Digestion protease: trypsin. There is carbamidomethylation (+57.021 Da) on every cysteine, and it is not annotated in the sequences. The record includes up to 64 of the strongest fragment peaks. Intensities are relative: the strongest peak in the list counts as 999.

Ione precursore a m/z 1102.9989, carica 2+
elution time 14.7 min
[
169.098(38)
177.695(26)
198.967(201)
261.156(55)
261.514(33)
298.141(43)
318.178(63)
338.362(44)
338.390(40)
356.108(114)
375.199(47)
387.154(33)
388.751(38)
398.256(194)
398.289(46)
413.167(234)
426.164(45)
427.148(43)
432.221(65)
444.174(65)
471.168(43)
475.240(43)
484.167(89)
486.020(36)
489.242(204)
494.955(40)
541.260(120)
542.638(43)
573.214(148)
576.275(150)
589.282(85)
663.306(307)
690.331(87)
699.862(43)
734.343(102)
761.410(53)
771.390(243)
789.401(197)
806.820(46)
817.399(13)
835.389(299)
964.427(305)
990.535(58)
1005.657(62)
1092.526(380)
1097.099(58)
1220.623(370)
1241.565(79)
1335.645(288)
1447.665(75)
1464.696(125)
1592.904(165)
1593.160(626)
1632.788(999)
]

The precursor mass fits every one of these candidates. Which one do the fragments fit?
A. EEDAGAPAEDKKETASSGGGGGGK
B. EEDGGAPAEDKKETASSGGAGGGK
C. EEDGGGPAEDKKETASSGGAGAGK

Answer: A
The matched b and y ions number 17 for A, 2 for B and 0 for C.

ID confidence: 0.99
Fragment matches: 169.098 (internal AP), 261.156 (y3), 298.141 (internal PAE), 318.178 (y4), 356.108 (b3-H2O), 375.199 (y5), 413.167 (internal PAED), 427.148 (b4-H2O), 432.221 (y6), 484.167 (b5-H2O), 489.242 (y7), 541.260 (internal PAEDK), 573.214 (b6), 576.275 (y8), 663.306 (y9), 734.343 (y10), 835.389 (y11), 964.427 (y12), 1092.526 (y13), 1220.623 (y14), 1241.565 (b12), 1335.645 (y15), 1447.665 (y16-NH3), 1464.696 (y16), 1632.788 (y18)